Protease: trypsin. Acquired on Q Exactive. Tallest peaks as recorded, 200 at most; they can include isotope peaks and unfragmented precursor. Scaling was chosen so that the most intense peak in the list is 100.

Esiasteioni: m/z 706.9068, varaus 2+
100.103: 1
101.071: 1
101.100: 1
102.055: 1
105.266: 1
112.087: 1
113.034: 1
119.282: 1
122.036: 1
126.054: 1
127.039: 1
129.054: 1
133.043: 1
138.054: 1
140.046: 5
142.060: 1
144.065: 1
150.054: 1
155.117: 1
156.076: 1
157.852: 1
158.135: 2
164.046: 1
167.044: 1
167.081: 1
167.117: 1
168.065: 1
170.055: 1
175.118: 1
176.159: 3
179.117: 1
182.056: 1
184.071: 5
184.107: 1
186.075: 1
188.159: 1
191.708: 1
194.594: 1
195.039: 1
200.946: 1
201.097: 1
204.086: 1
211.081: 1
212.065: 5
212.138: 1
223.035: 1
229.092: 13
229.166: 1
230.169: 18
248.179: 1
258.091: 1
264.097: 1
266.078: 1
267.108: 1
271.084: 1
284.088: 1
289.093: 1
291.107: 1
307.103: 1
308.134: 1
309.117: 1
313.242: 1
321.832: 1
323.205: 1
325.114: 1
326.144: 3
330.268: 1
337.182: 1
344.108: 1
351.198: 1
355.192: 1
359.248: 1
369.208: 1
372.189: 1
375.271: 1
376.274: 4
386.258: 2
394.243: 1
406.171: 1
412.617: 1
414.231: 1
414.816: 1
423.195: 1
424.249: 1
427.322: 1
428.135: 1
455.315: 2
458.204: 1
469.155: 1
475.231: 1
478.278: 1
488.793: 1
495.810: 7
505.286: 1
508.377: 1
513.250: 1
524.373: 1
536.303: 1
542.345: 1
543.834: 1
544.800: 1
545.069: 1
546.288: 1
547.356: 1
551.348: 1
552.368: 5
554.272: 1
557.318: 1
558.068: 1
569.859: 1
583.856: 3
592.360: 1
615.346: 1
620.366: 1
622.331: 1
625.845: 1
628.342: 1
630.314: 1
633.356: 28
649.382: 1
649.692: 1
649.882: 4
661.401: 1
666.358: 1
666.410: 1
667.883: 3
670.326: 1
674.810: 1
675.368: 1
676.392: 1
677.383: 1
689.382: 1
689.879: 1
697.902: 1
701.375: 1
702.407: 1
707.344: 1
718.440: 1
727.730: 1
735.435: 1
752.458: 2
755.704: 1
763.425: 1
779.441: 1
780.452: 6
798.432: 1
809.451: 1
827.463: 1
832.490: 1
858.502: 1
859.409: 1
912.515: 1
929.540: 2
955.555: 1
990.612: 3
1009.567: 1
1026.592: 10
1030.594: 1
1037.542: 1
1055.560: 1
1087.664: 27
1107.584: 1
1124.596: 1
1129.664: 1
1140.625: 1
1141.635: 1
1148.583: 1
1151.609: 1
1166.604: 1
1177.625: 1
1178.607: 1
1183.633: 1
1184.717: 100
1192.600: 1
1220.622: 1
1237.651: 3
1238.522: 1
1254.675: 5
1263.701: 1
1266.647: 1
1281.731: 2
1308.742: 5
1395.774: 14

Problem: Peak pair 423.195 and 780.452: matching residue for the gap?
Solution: A gap of 357.257 fits lysine (K) with a TMT 6/10/11-plex tag, residue mass 357.258.

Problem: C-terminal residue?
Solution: It is lysine (K).

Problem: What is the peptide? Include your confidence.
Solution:
1) NNPPK(tmt)PC(cam)K(tmt) | high

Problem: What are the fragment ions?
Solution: y6 (1184.717) | y3 (633.356) | y5 (1087.664) | cleaved tag (230.169) | b2 (229.092) | y4^2+ (495.810) | b5 (780.452) | internal PPK(tmt) (552.368) | b2-17 (212.065) | y1 (376.274) | y7^2+ (649.882) | y4 (990.612) | b3 (326.144) | y7-17 (1281.731) | a5 (752.458) | internal PK(tmt) (455.315) | b5-17 (763.425) | a2 (201.097) | y2 (536.303) | b3-17 (309.117) | b4-17 (406.171) | internal PK(tmt)-28 (427.322) | b2-18 (211.081) | y3-18 (615.346) | b7 (1037.542) | p-18^2+ (697.902) | y1-17 (359.248) | internal NPPK(tmt) (666.410) | b4 (423.195) | internal PPK(tmt)PC(cam) (809.451) | b3-18 (308.134) | internal PC(cam) (258.091) | imm C(cam) (133.043)

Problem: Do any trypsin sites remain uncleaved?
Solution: It has none.